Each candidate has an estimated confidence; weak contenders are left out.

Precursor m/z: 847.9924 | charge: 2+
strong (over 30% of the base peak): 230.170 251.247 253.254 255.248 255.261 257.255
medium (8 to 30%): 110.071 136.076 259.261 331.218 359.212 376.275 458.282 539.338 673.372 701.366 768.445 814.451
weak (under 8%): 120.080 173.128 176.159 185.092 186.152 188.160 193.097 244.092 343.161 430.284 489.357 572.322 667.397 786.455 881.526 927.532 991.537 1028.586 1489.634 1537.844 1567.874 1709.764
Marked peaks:
mz,ion
376.275,y(1)
539.338,y(2)
667.397,y(3)
768.445,y(4)
881.526,y(5)
359.212,b(1)
458.282,b(2)
572.322,b(3)
701.366,b(4)
814.451,b(5)
927.532,b(6)
1028.586,b(7)
331.218,a(1)
430.284,a(2)
673.372,a(4)
786.455,a(5)
343.161,int(VNE)
136.076,Y immonium
230.170,whole tag
Proposed peptides:
1. [TMT6plex]-EVNELLTQYK[TMT6plex] (prob. 99%)
Molecular formula: C71[13C]8H129N15[15N]2O23
Precursor mass error: +2.7 ppm
Explained intensity: 37%
Backbone bonds with an ion: 9 of 9
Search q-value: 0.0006
Neutral mass: 1693.970 Da
Stretches of unproven order: none

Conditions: The sample was obtained from Mytilus galloprovincialis. The sample: run type: fraction series; material: hemocytes; tmt mix: 5 control and 5 Vibrio splendidus infected pools; fraction: high pH fraction 5. The sample was digested using trypsin. The experiment used LTQ Orbitrap Elite as its mass spectrometer.